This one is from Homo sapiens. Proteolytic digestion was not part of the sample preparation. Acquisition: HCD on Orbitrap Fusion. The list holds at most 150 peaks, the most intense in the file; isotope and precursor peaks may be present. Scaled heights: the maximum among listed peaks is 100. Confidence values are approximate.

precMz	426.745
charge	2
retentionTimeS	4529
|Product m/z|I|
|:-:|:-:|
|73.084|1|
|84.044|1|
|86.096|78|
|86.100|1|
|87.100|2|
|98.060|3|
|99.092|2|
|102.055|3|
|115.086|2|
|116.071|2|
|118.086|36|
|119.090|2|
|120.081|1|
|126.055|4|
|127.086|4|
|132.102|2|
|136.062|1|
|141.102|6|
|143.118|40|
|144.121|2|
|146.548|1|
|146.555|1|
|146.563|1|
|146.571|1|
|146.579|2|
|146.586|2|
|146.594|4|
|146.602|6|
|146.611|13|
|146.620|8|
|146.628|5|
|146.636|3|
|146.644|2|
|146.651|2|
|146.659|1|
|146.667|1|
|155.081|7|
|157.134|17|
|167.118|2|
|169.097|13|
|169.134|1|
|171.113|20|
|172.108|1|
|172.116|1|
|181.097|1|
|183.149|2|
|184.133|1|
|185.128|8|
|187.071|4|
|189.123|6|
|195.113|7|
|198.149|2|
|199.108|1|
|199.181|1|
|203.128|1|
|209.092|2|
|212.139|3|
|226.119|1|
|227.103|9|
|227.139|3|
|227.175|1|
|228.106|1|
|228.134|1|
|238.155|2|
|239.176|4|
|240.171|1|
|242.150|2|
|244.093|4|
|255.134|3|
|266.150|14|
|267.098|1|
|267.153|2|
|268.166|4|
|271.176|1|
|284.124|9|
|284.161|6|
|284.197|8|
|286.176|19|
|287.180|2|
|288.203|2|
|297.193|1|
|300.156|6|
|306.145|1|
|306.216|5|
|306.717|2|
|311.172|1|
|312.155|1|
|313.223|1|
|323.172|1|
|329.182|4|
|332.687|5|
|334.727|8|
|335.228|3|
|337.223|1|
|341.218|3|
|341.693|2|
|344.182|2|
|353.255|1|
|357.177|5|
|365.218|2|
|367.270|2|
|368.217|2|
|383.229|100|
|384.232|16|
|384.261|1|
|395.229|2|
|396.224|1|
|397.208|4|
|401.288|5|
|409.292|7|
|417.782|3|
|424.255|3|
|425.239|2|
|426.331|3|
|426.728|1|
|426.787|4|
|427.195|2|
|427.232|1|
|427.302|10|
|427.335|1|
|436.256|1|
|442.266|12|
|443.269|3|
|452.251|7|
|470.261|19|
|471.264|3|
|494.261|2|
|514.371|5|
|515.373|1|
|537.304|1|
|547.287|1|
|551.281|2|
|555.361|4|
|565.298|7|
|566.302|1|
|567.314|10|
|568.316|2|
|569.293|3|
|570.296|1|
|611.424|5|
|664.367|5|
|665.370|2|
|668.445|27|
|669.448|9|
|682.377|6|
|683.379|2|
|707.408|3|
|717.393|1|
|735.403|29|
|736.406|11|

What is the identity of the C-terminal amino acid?
That is valine (V).

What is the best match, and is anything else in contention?
GLLGEPPAV
How sure: 99%

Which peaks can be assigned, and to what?
- y1, 118.086
- y2, 189.123
- y3, 286.176
- y4, 383.229
- y6, 569.293
- y7, 682.377
- b2, 171.113
- b3, 284.197
- b4, 341.218
- b5, 470.261
- b6, 567.314
- b7, 664.367
- b8, 735.403
- y3-H2O, 268.166
- y4-H2O, 365.218
- y5-H2O, 494.261
- y6-H2O, 551.281
- b5-H2O, 452.251
- b8-H2O, 717.393
- a2, 143.118
- a4, 313.223
- a5, 442.266
- a8, 707.408
- int. PA-CO, 141.102
- int. PP-CO, 167.118
- int. PA, 169.097
- int. GE, 187.071
- int. PP, 195.113
- int. EP-CO, 199.108
- int. LL-CO, 199.181
- int. EP-H2O, 209.092
- int. EP, 227.103
- int. LL, 227.175
- int. PPA, 266.150
- int. GEP, 284.124
- int. LGE, 300.156
- int. LGEP, 397.208
- immonium E-H2O, 84.044
- immonium L/I, 86.096
- immonium E, 102.055
- immonium L/I isotope, 87.100
- y1 isotope, 119.090
- a2 isotope, 144.121
- b2 isotope, 172.116
- int. EP isotope, 228.106
- int. PPA isotope, 267.153
- y3 isotope, 287.180
- y4 isotope, 384.232
- a5 isotope, 443.269
- b5 isotope, 471.264
- b6 isotope, 568.316
- y6 isotope, 570.296
- b7 isotope, 665.370
- y7 isotope, 683.379
- b8 isotope, 736.406

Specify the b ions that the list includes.
b2, b3, b4, b5, b6, b7 and b8.